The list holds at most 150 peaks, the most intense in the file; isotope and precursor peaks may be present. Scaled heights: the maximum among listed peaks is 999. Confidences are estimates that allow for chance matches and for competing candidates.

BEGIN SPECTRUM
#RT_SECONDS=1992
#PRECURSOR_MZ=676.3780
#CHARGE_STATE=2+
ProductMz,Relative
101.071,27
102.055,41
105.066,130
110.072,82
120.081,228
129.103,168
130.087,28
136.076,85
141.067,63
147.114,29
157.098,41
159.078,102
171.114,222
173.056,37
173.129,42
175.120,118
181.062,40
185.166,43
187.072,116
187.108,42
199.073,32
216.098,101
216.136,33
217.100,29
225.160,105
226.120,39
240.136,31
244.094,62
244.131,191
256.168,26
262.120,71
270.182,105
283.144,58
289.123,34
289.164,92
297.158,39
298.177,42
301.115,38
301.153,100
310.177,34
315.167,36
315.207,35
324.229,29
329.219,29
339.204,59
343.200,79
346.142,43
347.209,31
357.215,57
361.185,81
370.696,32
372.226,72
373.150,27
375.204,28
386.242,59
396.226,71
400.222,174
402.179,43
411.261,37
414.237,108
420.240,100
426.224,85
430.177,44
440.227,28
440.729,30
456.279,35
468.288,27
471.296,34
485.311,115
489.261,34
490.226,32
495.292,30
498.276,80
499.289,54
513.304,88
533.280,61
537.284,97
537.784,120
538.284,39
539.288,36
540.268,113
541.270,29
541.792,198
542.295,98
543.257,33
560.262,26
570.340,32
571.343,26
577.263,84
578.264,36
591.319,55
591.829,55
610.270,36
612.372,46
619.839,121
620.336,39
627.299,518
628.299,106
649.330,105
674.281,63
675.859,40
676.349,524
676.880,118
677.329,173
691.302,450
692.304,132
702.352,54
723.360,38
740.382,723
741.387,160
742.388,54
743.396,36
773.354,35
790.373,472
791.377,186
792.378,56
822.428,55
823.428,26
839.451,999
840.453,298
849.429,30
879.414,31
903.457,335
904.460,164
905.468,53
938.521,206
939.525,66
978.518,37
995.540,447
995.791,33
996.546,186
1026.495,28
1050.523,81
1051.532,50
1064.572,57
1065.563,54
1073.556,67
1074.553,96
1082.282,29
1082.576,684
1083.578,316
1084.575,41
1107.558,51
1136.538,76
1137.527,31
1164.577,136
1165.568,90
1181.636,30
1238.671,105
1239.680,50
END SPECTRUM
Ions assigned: 175.120: y(1)+ +R, 289.164: y(3)+ +GG, 426.224: y(4)+ +H, 540.268: y(5)+ +N, 627.299: y(6)+ +S, 740.382: y(7)+ +L, 370.696: y(7)++, 839.451: y(8)+ +V, 938.521: y(9)+ +V, 995.540: y(10)+ +G, 498.276: y(10)++, 1082.576: y(11)+ +S, 541.792: y(11)++, 1181.636: y(12)+ +V, 591.319: y(12)++, 1238.671: y(13)+ +G, 619.839: y(13)++, 171.114: b(2)+ +IG, 270.182: b(3)+ +V, 357.215: b(4)+ +S, 414.237: b(5)+ +G, 513.304: b(6)+ +V, 612.372: b(7)+ +V, 610.270: y(6)-NH3+, 723.360: y(7)-NH3+, 822.428: y(8)-NH3+, 978.518: y(10)-NH3+, 1064.572: y(11)-H2O+, 533.280: y(11)-NH3++, 339.204: b(4)-H2O+, 396.226: b(5)-H2O+, 495.292: b(6)-H2O+, 329.219: a(4)+, 386.242: a(5)+, 485.311: a(6)+, 129.103: int. GV-CO, 157.098: int. GV, 187.108: int. VS, 226.120: int. GVS-H2O, 244.131: int. GVS, 256.168: int. GVV, 297.158: int. LSN-H2O, 301.153: int. GVSG, 315.167: int. LSN, 343.200: int. VSGV, 110.072: immonium H, 541.270: y(5)+ isotope, 542.295: y(11)++ isotope, 620.336: y(13)++ isotope, 628.299: y(6)+ isotope, 741.387: y(7)+ isotope, 742.388: y(7)+ 2nd isotope, 743.396: y(7)+ 3rd isotope, 823.428: y(8)-NH3+ isotope, 840.453: y(8)+ isotope, 939.525: y(9)+ isotope, 996.546: y(10)+ isotope, 1083.578: y(11)+ isotope, 1084.575: y(11)+ 2nd isotope, 1239.680: y(13)+ isotope
Peptide call: IGVSGVVLSNHGGR (confidence 0.99)
Modifications: none
Elemental formula: C57H98N20O18
Calculated monoisotopic mass: 1350.7368 Da
Bond coverage: 12 of 13
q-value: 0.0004
Organism: Saccharomyces cerevisiae
Measured neutral mass: 1350.741 Da
Order not fixed by the main ion series: none

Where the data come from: The origin of the sample is Saccharomyces cerevisiae. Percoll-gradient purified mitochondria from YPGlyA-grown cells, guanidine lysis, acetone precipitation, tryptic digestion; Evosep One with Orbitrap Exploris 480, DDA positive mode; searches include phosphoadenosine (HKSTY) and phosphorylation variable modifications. The sample: material: mitochondria; genotype: fmp40 deletion; method: Orbitrap Exploris 480, DDA positive mode. Cleaved with trypsin. Ions fragmented via HCD.